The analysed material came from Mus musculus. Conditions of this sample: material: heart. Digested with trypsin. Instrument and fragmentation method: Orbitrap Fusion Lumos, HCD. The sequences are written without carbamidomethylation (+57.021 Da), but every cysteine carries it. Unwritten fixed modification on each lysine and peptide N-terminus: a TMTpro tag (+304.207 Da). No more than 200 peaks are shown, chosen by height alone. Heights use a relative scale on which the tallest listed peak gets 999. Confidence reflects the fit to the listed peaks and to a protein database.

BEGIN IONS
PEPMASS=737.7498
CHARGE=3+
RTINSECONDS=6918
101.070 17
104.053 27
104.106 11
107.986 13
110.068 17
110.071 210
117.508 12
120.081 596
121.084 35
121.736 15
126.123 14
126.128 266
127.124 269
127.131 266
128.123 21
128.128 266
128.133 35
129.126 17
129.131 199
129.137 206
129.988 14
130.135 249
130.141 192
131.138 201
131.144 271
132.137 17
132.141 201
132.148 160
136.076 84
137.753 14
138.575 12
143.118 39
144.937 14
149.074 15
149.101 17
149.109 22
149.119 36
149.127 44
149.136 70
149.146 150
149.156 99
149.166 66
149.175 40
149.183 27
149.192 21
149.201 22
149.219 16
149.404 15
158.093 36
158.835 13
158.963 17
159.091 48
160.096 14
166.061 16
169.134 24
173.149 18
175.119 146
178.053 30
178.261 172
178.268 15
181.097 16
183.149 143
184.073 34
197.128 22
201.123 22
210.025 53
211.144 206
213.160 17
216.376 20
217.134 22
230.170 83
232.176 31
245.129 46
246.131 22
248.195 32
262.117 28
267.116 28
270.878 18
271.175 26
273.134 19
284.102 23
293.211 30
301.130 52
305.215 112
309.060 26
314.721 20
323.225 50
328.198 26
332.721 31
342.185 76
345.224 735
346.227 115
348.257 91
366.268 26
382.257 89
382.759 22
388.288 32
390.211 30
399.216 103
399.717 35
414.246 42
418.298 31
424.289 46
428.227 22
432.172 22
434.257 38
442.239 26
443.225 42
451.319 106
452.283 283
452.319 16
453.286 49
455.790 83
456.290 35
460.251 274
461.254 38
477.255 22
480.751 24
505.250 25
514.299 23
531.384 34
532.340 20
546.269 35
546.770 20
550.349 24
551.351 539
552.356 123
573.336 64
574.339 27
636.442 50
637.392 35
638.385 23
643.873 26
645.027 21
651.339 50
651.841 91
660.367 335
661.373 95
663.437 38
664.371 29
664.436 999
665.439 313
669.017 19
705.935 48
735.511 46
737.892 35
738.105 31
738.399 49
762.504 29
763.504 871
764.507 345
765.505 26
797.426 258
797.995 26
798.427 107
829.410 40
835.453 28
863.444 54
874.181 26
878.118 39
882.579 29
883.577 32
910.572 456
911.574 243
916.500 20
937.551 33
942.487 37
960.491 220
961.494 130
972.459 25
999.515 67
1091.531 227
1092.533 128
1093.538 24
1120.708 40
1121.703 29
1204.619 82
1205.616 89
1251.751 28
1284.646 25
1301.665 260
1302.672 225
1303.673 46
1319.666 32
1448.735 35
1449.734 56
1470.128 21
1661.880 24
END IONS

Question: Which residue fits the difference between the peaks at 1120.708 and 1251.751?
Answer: Peak-to-peak difference 131.043; matches methionine (M), residue mass 131.040.

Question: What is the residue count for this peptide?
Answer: A total of 16 residues.

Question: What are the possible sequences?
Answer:
1. FVLVFPLMYHSLN(+0.98)GIR, near certain

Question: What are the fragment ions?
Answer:
- y(1), 175.119
- y(3), 345.224
- y(4), 460.251
- y(5), 573.336
- y(6), 660.367
- y(7), 797.426
- y(7)++, 399.216
- y(8), 960.491
- y(8)++, 480.751
- y(9), 1091.531
- y(9)++, 546.269
- y(10), 1204.619
- y(11), 1301.665
- y(11)++, 651.339
- y(12), 1448.735
- b(1), 452.283
- b(2), 551.351
- b(3), 664.436
- b(4), 763.504
- b(5), 910.572
- b(7), 1120.708
- b(8), 1251.751
- y(1)-NH3, 158.093
- y(2)-NH3, 271.175
- y(3)-NH3, 328.198
- y(4)-H2O, 442.239
- y(4)-NH3, 443.225
- y(7)-H2O++, 390.211
- y(8)-H2O, 942.487
- y(11)-NH3, 1284.646
- a(1), 424.289
- a(3), 636.442
- a(4), 735.511
- a(5), 882.579
- internal PL-CO, 183.149
- internal SL, 201.123
- internal PL, 211.144
- internal VL, 213.160
- internal FP-CO, 217.134
- internal FP, 245.129
- internal YH-CO, 273.134
- internal YH, 301.130
- internal PLM, 342.185
- internal MYH, 432.172
- internal PLMY, 505.250
- imm(M), 104.053
- imm(H), 110.071
- imm(F), 120.081
- imm(Y), 136.076
- cleaved tag, 305.215
- tag reporter, 126.123
- tag reporter, 126.128
- tag reporter, 127.124
- tag reporter, 127.131
- tag reporter, 128.123
- tag reporter, 128.128
- tag reporter, 128.133
- tag reporter, 129.126
- tag reporter, 129.131
- tag reporter, 129.137
- tag reporter, 130.135
- tag reporter, 130.141
- tag reporter, 131.138
- tag reporter, 131.144
- tag reporter, 132.137
- tag reporter, 132.141
- tag reporter, 132.148
- imm(F) iso1, 121.084
- y(3) iso1, 346.227
- y(7)++ iso1, 399.717
- b(1) iso1, 453.286
- y(4) iso1, 461.254
- y(9)++ iso1, 546.770
- b(2) iso1, 552.356
- y(5) iso1, 574.339
- y(6) iso1, 661.373
- b(3) iso1, 665.439
- b(4) iso1, 764.507
- b(4) iso2, 765.505
- y(7) iso1, 798.427
- a(5) iso1, 883.577
- b(5) iso1, 911.574
- y(8) iso1, 961.494
- y(9) iso1, 1092.533
- y(9) iso2, 1093.538
- b(7) iso1, 1121.703
- y(10) iso1, 1205.616
- y(11) iso1, 1302.672
- y(11) iso2, 1303.673
- y(12) iso1, 1449.734

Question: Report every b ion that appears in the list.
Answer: b1, b2, b3, b4, b5, b7 and b8.

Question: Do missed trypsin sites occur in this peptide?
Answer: No.

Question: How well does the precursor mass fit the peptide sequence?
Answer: Theoretical m/z 737.7488; mass error +1.3 ppm.